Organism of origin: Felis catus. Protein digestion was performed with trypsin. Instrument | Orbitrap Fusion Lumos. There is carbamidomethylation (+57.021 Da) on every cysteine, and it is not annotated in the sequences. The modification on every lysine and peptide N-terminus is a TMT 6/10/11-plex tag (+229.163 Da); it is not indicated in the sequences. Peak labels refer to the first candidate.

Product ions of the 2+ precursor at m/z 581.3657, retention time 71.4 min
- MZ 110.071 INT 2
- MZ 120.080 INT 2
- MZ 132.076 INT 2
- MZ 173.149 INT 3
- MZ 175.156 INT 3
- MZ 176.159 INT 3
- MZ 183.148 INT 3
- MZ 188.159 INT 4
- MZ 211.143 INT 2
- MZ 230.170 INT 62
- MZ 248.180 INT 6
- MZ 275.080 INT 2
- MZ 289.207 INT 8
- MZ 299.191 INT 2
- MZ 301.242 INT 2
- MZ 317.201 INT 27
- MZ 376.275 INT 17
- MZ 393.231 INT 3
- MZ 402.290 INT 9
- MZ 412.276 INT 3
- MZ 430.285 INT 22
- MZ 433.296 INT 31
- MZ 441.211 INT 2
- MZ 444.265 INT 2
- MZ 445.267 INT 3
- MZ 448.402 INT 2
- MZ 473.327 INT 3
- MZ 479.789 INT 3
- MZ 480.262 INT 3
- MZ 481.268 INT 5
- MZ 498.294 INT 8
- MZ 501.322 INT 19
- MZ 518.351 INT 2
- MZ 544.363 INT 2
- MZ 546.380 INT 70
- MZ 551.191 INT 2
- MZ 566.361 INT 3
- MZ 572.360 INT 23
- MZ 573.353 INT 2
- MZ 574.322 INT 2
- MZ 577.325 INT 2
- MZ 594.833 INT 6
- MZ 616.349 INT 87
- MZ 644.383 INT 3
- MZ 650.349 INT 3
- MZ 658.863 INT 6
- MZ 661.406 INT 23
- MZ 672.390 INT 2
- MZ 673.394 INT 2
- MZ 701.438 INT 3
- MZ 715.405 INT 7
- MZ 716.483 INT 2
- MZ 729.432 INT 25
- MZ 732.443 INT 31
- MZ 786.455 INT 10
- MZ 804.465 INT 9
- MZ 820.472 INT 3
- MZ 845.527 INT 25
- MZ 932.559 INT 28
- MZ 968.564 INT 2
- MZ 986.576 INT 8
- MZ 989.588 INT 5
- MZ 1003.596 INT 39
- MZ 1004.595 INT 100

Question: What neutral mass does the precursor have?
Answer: Applying (m/z − 1.00728) × 2 yields 1160.717 Da.

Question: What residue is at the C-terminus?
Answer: K, that is, lysine.

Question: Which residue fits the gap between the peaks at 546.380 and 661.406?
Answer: The step is 115.026; aspartate (D) has residue mass 115.027 and matches it.

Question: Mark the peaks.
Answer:
| m/z | ion |
|---|---|
| 376.275 | y1 +K |
| 433.296 | y2 +G |
| 546.380 | y3 +I |
| 661.406 | y4 +D |
| 732.443 | y5 +A |
| 845.527 | y6 +L |
| 317.201 | b1 +S |
| 430.285 | b2 +L |
| 501.322 | b3 +A |
| 616.349 | b4 +D |
| 729.432 | b5 +I |
| 786.455 | b6 +G |
| 644.383 | y4-17 |
| 412.276 | b2-18 |
| 289.207 | a1 |
| 402.290 | a2 |
| 473.327 | a3 |
| 701.438 | a5 |
| 572.360 | p-18^2+ |
| 230.170 | whole tag |

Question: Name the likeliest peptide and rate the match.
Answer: SLADIGK
Match probability: 0.98

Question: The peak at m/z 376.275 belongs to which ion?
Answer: m/z 376.275, ion y1, the last residue (K), charge 1+.

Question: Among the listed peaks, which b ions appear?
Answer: b1, b2, b3, b4, b5 and b6.

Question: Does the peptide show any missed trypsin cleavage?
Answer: No missed cleavages.

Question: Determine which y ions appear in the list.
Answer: y1, y2, y3, y4, y5 and y6.